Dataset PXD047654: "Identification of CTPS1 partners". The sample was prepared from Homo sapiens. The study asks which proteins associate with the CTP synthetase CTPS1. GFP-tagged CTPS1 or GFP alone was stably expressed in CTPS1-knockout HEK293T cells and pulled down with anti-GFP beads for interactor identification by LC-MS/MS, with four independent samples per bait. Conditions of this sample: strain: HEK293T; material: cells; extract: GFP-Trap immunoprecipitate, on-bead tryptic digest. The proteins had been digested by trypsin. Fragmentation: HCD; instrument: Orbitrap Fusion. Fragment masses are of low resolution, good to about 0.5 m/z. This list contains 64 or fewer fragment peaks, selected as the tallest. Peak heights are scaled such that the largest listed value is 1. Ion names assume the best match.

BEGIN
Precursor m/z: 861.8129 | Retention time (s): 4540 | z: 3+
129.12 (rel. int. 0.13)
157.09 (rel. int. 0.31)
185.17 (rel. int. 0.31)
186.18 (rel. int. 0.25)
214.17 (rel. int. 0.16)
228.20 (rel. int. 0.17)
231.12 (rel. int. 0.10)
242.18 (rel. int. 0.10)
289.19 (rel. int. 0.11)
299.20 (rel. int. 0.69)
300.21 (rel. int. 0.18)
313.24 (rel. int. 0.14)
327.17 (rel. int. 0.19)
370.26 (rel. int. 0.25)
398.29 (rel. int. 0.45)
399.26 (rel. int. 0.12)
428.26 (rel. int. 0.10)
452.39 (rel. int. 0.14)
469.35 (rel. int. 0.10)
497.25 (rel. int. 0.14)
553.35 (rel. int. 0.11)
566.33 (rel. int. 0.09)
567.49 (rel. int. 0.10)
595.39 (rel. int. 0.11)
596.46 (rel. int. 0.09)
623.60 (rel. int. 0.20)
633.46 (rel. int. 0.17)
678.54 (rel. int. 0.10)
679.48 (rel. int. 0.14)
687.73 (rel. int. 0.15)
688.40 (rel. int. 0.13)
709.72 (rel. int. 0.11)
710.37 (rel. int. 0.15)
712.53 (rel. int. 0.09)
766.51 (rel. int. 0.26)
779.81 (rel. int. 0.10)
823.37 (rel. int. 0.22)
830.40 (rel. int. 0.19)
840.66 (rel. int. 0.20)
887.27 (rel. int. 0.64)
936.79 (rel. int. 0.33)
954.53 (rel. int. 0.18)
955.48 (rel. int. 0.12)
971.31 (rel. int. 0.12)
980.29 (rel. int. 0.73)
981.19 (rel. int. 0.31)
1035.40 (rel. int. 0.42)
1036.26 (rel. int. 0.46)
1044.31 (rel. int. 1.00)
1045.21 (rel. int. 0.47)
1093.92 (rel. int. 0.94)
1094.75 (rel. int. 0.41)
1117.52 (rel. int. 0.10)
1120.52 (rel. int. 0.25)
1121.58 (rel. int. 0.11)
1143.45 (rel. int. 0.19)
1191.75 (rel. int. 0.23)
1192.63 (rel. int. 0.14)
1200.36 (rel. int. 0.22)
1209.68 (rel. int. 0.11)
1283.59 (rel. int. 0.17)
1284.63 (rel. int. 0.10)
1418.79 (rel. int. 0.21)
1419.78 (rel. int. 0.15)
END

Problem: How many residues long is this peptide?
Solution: Number of residues: 25.

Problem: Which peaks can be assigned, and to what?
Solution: y(1)-H2O (129.12), a(2) (157.09), b(2) (185.17), y(3) (289.19), b(3) (299.20), b(6)²⁺ (313.24), y(4)-H2O or a(4) (370.26), b(4) (398.29), b(4) isotope (399.26), y(9)²⁺ (452.39), a(5) (469.35), b(5) (497.25), y(7) (688.40), b(7) (712.53), y(15)²⁺ (766.51), y(16)²⁺ (830.40), y(17)²⁺ (887.27), y(18)²⁺ (936.79), y(19)²⁺ (980.29), y(20)²⁺ (1044.31), y(21)²⁺ (1093.92), y(22)²⁺ (1143.45), y(12) (1191.75), y(12) isotope (1192.63), y(23)²⁺ (1200.36), y(14) (1418.79), y(14) isotope (1419.78)

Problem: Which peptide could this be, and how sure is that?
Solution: ALNVVQSVLQINLSNSTNRGSVAAK - 99%